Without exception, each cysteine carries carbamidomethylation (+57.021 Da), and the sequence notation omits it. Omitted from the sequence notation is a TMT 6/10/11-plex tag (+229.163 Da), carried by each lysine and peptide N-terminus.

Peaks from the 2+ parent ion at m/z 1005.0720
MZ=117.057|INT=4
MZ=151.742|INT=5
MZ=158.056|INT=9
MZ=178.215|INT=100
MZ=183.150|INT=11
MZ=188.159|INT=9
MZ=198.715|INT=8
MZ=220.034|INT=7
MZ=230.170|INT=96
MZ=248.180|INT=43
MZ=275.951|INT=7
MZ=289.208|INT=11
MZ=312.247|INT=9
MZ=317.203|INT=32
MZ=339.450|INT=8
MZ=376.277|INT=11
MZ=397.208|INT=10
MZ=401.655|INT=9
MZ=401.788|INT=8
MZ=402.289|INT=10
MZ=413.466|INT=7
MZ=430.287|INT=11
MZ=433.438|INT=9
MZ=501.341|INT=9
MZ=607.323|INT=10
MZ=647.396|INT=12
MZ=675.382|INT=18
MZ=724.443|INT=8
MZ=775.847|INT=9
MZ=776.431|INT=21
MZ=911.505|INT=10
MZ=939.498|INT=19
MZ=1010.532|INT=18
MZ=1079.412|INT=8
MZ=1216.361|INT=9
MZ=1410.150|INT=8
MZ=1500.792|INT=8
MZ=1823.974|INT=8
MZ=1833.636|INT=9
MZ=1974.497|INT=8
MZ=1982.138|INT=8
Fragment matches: intact tag (230.170); b(1) (317.203); b(6) (776.431); b(7) (939.498); b(8) (1010.532); b(5) (675.382); a(5) (647.396); b(2) (430.287); y(1) (376.277); a(1) (289.208); internal PIGE (397.208); a(7) (911.505); a(2) (402.289)
Top candidate: SITGSTYAPIGEVQK, confident
PTMs: only the fixed ones | Precursor error: +2.4 ppm | Intensity explained: 44% | Cleavages seen: 7 of 14 | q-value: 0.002 | Source protein: Sarcoplasmic/endoplasmic reticulum calcium ATPase 2 (Atp2a2, O55143) | Location: 383-397 | Protein's organism: Mus musculus | Observed mass: 2008.129 Da | Cleavage: one end was not made by the enzyme | Residues whose order the peaks leave open: T3-S5, P9-Q14

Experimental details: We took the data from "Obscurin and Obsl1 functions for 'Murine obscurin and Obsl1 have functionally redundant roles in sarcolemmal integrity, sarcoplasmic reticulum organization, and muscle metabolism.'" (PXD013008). The origin of the sample is Mus musculus. The proteins had been digested by trypsin. MS instrument: LTQ Orbitrap Elite | fragmentation: HCD.